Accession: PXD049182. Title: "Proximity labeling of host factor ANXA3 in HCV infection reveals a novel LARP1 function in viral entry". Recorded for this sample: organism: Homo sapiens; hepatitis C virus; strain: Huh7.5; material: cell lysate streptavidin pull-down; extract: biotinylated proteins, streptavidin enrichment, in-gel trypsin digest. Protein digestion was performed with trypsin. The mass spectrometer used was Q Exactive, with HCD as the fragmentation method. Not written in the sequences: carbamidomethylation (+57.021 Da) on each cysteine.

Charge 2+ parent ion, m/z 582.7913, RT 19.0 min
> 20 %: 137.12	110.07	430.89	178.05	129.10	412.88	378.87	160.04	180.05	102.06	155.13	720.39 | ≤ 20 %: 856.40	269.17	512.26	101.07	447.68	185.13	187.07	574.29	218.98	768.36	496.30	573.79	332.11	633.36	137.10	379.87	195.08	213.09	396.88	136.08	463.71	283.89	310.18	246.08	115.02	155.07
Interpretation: ESDLSHVQNK(+8) (confident)
Modified residues: a heavy SILAC label on K10; Monoisotopic mass: 1163.5662 Da; Precursor mass error: +1.6 ppm; Explained intensity: 39%; Bond coverage: 7 of 9; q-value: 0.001; Measured neutral mass: 1163.568 Da
Ion assignments:
- 155.13: y1
- 269.17: y2
- 496.30: y4
- 633.36: y5
- 720.39: y6
- 332.11: b3
- 768.36: b7
- 137.12: y1-18
- 102.06: a1
- 573.79: prec-18^2+
- 101.07: Imm-Q
- 110.07: Imm-H
- 574.29: prec-18^2+ iso1